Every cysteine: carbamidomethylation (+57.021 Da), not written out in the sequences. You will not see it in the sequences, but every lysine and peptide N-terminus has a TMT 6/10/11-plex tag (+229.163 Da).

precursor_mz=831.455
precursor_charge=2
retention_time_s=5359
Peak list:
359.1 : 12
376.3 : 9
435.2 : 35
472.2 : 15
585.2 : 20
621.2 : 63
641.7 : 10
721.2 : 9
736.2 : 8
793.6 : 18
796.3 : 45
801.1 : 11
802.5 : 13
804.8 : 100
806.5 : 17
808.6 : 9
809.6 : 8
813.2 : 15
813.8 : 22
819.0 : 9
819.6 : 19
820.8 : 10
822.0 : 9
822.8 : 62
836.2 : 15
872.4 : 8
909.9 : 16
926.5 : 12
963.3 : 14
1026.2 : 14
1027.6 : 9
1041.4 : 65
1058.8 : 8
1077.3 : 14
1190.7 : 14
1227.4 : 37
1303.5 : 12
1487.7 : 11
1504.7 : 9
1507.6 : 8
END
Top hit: ELINNLDADFLR [99%]
PTMs: only the fixed ones
Chemical formula: C71[13C]4H121N18[15N]O23
Backbone bonds with an ion: 9 of 11
Species: Mus musculus
Observed mass: 1660.895 Da
Residues the ladder does not order: A8-D9, F10-L11
Annotated peaks: b1 = 359.1; y3 = 435.2; b2 = 472.2; b3 = 585.2; y5 = 621.2; y6 = 736.2; b5-NH3 = 796.3; b5 = 813.2; precursor-H2O++ = 822.8; b6 = 926.5; y8 = 963.3; b7 = 1041.4; y9 = 1077.3; b9 = 1227.4; y11 = 1303.5; b11 = 1487.7

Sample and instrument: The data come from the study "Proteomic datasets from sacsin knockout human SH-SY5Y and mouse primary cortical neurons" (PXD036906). The sample originates from Mus musculus. The digestion used trypsin. The spectra were recorded with CID fragmentation. Fragments were measured at unit resolution, so match them within 0.5 m/z.